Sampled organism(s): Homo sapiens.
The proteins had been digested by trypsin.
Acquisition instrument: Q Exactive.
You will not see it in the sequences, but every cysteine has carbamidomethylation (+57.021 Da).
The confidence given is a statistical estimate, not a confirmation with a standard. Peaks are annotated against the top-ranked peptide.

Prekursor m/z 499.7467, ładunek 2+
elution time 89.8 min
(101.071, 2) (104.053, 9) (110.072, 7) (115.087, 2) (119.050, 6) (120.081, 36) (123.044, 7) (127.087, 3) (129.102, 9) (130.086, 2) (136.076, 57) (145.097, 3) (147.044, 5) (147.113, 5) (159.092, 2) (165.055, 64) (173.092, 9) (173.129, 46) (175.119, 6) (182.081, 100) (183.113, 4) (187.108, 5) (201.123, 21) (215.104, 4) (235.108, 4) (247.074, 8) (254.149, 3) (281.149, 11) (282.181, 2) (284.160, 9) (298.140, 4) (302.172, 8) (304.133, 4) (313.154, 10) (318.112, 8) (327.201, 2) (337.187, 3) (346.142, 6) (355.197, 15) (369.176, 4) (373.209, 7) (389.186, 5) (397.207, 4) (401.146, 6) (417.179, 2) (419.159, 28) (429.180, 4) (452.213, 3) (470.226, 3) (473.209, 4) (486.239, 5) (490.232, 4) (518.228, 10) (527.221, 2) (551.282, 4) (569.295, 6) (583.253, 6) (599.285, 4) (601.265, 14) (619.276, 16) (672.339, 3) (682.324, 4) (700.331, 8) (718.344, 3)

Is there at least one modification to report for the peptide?
No modifications to list.

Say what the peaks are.
182.081 y1 +Y
281.149 y2 +V
201.123 b2 +TV
302.172 b3 +T
373.209 b4 +A
619.276 b6 +MD
718.344 b7 +V
183.113 b2-18
284.160 b3-18
355.197 b4-18
486.239 b5-18
601.265 b6-18
700.331 b7-18
173.129 a2
145.097 internal TA-28
173.092 internal TA
187.108 internal DV-28
215.104 internal DV
247.074 internal MD
304.133 internal TAM
318.112 internal AMD
346.142 internal MDV
417.179 internal AMDV
419.159 internal TAMD
104.053 immonium M
136.076 immonium Y

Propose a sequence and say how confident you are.
- TVTAMDVVY: 99%

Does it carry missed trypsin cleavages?
No missed sites.

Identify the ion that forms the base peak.
m/z 182.081 is due to y1, that is, the last residue (Y), charge 1+.

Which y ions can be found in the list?
y1 and y2.

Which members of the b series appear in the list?
b2, b3, b4, b6 and b7.